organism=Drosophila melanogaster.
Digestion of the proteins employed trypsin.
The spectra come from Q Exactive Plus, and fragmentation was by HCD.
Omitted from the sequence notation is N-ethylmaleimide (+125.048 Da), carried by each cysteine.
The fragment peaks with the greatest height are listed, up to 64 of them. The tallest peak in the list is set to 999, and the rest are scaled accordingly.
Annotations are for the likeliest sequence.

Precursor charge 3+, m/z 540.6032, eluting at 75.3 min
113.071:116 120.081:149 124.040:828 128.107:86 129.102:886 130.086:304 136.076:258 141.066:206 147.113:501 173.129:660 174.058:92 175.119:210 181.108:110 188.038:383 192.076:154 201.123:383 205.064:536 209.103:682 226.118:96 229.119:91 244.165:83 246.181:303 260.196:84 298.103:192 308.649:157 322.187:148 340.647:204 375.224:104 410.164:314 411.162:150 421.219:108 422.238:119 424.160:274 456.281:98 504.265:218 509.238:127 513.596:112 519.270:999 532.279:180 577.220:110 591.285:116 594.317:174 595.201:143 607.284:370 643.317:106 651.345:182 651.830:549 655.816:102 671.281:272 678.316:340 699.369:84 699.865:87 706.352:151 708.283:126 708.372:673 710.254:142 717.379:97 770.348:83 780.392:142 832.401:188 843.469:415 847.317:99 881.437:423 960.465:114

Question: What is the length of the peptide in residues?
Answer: Residue count: 14.

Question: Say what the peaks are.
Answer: [(147.113, "y1"), (246.181, "y2"), (375.224, "y3"), (504.265, "y4"), (717.379, "y6"), (832.401, "y7"), (960.465, "y8"), (594.317, "y10++"), (651.830, "y11++"), (708.372, "y12++"), (205.064, "b2"), (509.238, "b9++"), (129.102, "y1-H2O"), (130.086, "y1-NH3"), (699.369, "y6-H2O"), (699.865, "y12-NH3++"), (141.066, "b2-CH4SO"), (643.317, "b6-NH3"), (519.270, "p-CH4SO+++"), (456.281, "int. IDKV")]

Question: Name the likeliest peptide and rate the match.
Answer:
1. GM[Oxidation]IDKVQDNVEEVK, probability 0.99